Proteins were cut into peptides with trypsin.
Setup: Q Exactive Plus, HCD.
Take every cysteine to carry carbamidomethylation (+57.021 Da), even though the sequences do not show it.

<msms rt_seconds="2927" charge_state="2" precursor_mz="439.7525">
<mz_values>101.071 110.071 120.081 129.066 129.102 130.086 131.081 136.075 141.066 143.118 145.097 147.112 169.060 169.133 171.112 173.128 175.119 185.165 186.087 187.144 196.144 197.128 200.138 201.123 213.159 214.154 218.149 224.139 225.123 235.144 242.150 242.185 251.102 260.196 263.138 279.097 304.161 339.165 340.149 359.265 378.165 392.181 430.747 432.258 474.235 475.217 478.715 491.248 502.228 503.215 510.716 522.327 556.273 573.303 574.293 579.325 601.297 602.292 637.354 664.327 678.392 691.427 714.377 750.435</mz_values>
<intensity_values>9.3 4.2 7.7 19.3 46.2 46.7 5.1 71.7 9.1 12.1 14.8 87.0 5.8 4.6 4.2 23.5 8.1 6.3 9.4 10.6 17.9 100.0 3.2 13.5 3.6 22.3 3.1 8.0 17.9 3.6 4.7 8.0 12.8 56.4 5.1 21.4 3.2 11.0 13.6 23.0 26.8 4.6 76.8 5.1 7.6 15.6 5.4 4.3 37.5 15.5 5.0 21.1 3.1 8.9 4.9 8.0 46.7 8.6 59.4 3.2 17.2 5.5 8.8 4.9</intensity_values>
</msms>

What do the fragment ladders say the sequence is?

From precursor m/z 439.7525 and charge 2+, the neutral mass comes to 877.490 Da.

y series, read from the C-terminus, beginning at water plus a proton (19.018):
y1 147.112: +128.094 = K
y2 260.196: +113.084 = L/I
y3 359.265: +99.069 = V
y4 522.327: +163.062 = Y
y5 637.354: +115.027 = D
y6 750.435: +113.081 = L/I
Interval from the last y ion to the full peptide (MH+): 128.06 = Q

Peptide matched to the spectrum: QIDYVIK, computed mass 877.491 Da. Note that the steps do not separate L from I.

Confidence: high
Fragment ions:
- 101.07: a1
- 129.10: y1-H2O
- 130.09: y1-NH3
- 136.08: imm. Y
- 147.11: y1
- 185.17: int. VI-CO
- 213.16: int. VI
- 214.15: a2
- 224.14: b2-H2O
- 225.12: b2-NH3
- 235.14: int. YV-CO
- 242.15: b2
- 242.19: y2-H2O
- 251.10: int. DY-CO
- 260.20: y2
- 263.14: int. YV
- 279.10: int. DY
- 339.17: b3-H2O
- 340.15: b3-NH3
- 359.27: y3
- 378.17: int. DYV
- 392.18: int. IDY
- 430.75: precursor-H2O++
- 491.25: int. IDYV
- 502.23: b4-H2O
- 503.22: b4-NH3
- 522.33: y4
- 601.30: b5-H2O
- 637.35: y5
- 714.38: b6-H2O
- 750.44: y6